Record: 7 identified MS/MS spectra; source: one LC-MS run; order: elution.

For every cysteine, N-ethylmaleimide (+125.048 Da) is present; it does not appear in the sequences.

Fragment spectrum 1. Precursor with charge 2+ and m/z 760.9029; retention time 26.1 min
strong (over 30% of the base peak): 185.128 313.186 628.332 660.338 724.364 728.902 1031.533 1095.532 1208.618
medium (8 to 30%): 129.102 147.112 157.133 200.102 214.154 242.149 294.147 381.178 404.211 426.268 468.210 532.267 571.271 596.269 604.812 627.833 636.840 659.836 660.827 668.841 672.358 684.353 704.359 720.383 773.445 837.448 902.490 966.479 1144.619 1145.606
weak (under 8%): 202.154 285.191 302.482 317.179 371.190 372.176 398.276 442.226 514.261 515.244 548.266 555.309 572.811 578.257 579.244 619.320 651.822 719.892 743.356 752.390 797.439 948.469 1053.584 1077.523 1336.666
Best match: IAQLEEIKQSSM[Oxidation]K
Estimated probability: 0.99
Peak labels: {"y1-H2O": 129.102, "y1": 147.112, "a2": 157.133, "b2": 185.128, "internal AQ": 200.102, "internal QL-CO": 214.154, "internal QL": 242.149, "a3": 285.191, "y2": 294.147, "b3": 313.186, "y3-CH4SO": 317.179, "internal QLE": 371.190, "internal LEE": 372.176, "y3": 381.178, "a4": 398.276, "y4-CH4SO": 404.211, "b4": 426.268, "internal AQLE": 442.226, "y4": 468.210, "y5-CH4SO": 532.267, "y9^2": 548.266, "b5": 555.309, "y10-CH4SO^2": 572.811, "y5-H2O": 578.257, "y5-NH3": 579.244, "y5": 596.269, "y10^2": 604.812, "y11-CH4SO^2": 636.840, "y11-H2O^2": 659.836, "y11^2": 668.841, "y12-CH4SO^2": 672.358, "b6": 684.353, "y12^2": 704.359, "y6": 724.364, "prec-CH4SO^2": 728.902, "prec-NH3^2": 752.390, "y7-CH4SO": 773.445, "b7": 797.439, "y7": 837.448, "y8-CH4SO": 902.490, "y8-H2O": 948.469, "y8": 966.479, "y9-CH4SO": 1031.533, "b9": 1053.584, "y9-H2O": 1077.523, "y9": 1095.532, "y10-CH4SO": 1144.619, "y10": 1208.618, "y11": 1336.666}

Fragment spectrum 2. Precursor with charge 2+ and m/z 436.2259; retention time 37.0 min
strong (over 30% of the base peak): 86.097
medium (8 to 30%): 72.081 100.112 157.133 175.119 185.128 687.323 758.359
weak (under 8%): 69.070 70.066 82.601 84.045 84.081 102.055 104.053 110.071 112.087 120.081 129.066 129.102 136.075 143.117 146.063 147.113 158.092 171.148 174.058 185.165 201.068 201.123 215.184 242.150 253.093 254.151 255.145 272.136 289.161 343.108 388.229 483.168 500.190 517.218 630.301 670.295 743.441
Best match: IAGLCNR
Estimated probability: 0.99
Peak labels: {"immonium L/I": 86.097, "immonium R-NH3": 112.087, "internal AG": 129.066, "a2": 157.133, "y1-NH3": 158.092, "y1": 175.119, "b2": 185.128, "b3": 242.150, "y2-NH3": 272.136, "y2": 289.161, "internal CN": 343.108, "y3-NH3": 500.190, "y3": 517.218, "y4": 630.301, "y5-NH3": 670.295, "y5": 687.323, "y6": 758.359}

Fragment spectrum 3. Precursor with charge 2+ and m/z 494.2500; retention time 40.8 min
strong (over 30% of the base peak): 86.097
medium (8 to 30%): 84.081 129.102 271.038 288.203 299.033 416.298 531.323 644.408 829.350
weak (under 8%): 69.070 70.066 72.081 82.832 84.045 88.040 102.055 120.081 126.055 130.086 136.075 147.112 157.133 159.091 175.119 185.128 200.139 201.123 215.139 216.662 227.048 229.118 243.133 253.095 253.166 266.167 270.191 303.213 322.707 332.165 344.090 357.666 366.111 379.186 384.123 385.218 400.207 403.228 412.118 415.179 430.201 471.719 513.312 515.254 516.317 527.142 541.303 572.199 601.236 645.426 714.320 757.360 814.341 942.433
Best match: CDIDIRK
Estimated probability: 0.99
Peak labels: {"immonium K-NH3": 84.081, "immonium L/I": 86.097, "immonium D": 88.040, "y1-H2O": 129.102, "y1-NH3": 130.086, "y1": 147.112, "internal DI-CO": 201.123, "internal DI": 229.118, "y4^2": 266.167, "internal IR": 270.191, "y2": 303.213, "y5^2": 322.707, "b2": 344.090, "internal DIR": 385.218, "y3": 416.298, "y4-H2O": 513.312, "y4": 531.323, "b4": 572.199, "y5": 644.408}

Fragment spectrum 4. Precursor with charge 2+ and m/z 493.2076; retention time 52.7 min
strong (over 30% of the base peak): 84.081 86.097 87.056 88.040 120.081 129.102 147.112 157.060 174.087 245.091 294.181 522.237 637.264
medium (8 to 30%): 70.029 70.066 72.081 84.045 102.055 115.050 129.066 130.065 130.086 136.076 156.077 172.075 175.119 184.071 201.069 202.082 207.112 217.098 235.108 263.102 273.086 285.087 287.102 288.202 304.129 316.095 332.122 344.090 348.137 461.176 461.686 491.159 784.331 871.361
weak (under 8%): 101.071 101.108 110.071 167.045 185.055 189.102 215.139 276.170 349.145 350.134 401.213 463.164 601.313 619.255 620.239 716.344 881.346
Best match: NSFDCFK
Estimated probability: 0.99
Peak labels: {"immonium K-NH3": 84.081, "a1": 87.056, "immonium D": 88.040, "immonium K": 101.108, "immonium F": 120.081, "y1-H2O": 129.102, "y1-NH3": 130.086, "y1": 147.112, "a2": 174.087, "b2-H2O": 184.071, "b2-NH3": 185.055, "b2": 202.082, "internal SF-CO": 207.112, "internal SF-H2O": 217.098, "internal SF": 235.108, "internal FD": 263.102, "y2-H2O": 276.170, "y2": 294.181, "internal DC-CO": 316.095, "b3-NH3": 332.122, "internal DC": 344.090, "internal SFD": 350.134, "internal FDC": 491.159, "y3": 522.237, "y4-H2O": 619.255, "y4-NH3": 620.239, "y4": 637.264, "y5": 784.331, "y6": 871.361}

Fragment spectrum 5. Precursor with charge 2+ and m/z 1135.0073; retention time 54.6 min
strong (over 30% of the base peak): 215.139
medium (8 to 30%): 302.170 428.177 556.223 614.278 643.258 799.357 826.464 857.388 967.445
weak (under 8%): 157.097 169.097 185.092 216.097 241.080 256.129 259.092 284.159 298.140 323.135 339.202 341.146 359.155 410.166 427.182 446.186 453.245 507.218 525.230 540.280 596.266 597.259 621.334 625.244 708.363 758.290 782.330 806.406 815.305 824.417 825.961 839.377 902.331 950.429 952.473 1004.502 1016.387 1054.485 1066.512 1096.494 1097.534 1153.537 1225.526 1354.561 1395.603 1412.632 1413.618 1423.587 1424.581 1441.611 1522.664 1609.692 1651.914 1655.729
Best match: ETQSPAPLQNSSGDPAEEESPV
Estimated probability: 0.90
Peak labels: {"internal SP-CO": 157.097, "internal PA": 169.097, "internal SP": 185.092, "y2": 215.139, "internal QS": 216.097, "internal EE-H2O": 241.080, "internal SPA": 256.129, "internal EE": 259.092, "y3-H2O": 284.159, "internal PAE": 298.140, "y3": 302.170, "internal PLQ": 339.202, "b3-H2O": 341.146, "b3": 359.155, "internal PAEE": 427.182, "b4-H2O": 428.177, "b4": 446.186, "internal PLQN": 453.245, "b5-H2O": 525.230, "internal PLQNS": 540.280, "internal PAEEE": 556.223, "b6-H2O": 596.266, "b6-NH3": 597.259, "b6": 614.278, "internal PAPLQN": 621.334, "internal PAEEES": 643.258, "b8-H2O": 806.406, "b8": 824.417, "y8-H2O": 839.377, "y8": 857.388, "b9": 952.473, "b10": 1066.512, "b11": 1153.537, "b14-NH3": 1395.603, "b14": 1412.632, "y16": 1655.729}

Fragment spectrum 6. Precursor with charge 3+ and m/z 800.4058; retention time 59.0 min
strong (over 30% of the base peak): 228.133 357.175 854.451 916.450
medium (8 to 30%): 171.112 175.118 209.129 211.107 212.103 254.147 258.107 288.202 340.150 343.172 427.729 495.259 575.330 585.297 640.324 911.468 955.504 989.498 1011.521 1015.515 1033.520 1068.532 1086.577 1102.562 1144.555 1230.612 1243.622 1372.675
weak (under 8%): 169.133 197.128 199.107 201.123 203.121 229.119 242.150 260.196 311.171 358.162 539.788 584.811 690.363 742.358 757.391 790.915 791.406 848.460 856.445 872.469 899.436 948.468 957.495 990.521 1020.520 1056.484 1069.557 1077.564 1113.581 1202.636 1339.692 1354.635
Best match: LRKYESAYGTQFTPCQLLR
Estimated probability: 0.90
Peak labels: {"y1": 175.118, "y2": 288.202, "y6^2": 427.729, "b10^2": 585.297, "b11-H2O^2": 640.324, "y5": 757.391, "b7": 848.460, "y6": 854.451, "y7": 955.504, "b8": 1011.521, "b9": 1068.532, "y8": 1102.562, "y9": 1230.612}

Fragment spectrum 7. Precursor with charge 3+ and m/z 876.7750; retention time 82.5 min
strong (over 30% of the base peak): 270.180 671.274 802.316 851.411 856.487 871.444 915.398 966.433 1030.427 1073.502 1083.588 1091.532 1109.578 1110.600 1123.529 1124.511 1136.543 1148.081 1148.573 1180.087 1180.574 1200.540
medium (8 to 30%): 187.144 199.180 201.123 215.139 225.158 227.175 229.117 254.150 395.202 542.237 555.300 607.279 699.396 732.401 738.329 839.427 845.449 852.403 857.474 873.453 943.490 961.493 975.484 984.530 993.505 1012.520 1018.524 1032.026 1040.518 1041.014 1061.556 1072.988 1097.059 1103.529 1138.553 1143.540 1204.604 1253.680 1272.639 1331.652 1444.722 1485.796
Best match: GVILTSERPGIFSAGLDLMEM[Oxidation]YGR
Estimated probability: 0.99
Peak labels: {"b3": 270.180, "y3": 395.202, "y4": 542.237, "y5-CH4SO": 607.279, "y5": 671.274, "y6": 802.316, "y7-CH4SO": 851.411, "b8": 856.487, "b17^2": 857.474, "y7": 915.398, "y8-CH4SO": 966.433, "y8": 1030.427, "y19^2": 1072.988, "y20-CH4SO^2": 1091.532, "y20^2": 1123.529, "y10-CH4SO": 1136.543, "y9": 1143.540, "y21^2": 1180.087, "y10": 1200.540, "b12-NH3": 1253.680, "b15": 1485.796}

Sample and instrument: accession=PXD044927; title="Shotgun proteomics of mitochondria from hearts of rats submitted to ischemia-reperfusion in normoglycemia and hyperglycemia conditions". Biological source: Rattus norvegicus. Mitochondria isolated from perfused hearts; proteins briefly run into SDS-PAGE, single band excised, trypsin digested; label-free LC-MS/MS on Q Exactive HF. Conditions of this sample: material: cardiac mitochondria; treatment: ex vivo ischemia-reperfusion; medium: hyperglycemic Krebs-Henseleit buffer. Protein digestion was performed with trypsin. MS/MS acquired on Q Exactive HF.